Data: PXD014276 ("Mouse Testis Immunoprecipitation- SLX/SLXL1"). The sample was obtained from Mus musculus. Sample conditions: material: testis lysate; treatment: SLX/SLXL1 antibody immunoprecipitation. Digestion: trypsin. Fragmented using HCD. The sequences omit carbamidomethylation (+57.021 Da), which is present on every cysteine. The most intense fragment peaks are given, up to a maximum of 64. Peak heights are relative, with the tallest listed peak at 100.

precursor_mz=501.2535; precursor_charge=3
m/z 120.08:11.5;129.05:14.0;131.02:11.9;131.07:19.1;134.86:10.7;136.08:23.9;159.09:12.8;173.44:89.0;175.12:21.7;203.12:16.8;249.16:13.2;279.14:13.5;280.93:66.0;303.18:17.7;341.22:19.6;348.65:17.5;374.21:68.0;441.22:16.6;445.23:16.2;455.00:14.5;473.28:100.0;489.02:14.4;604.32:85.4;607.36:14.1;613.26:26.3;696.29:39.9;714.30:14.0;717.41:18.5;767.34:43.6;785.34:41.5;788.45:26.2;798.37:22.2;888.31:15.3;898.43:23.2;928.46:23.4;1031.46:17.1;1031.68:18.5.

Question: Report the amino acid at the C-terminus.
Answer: Arginine, symbol R.

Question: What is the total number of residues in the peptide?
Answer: 15 residues long.

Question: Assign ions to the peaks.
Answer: 175.12 -> y1 +R | 303.18 -> y3 +AG | 374.21 -> y4 +A | 473.28 -> y5 +V | 604.32 -> y6 +M | 717.41 -> y7 +L | 788.45 -> y8 +A | 613.26 -> b6 | 714.30 -> b7 +T | 785.34 -> b8 +A | 898.43 -> b9 +L | 696.29 -> b7-H2O | 348.65 -> b7-H2O++ | 767.34 -> b8-H2O

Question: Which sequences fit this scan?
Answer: HSETSATALMVAAGR
Conf.: 99%

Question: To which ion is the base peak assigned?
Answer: You are looking at y5 at m/z 473.28, which corresponds to the last 5 residues (VAAGR), charge 1+.

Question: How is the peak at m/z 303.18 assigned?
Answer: For m/z 303.18, the assignment is y3: the last 3 residues (AGR), charge 1+.

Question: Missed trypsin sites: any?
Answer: Missed sites: 0.

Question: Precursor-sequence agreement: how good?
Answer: Taking 501.2524 as the calculated m/z, the error equals +2.1 ppm.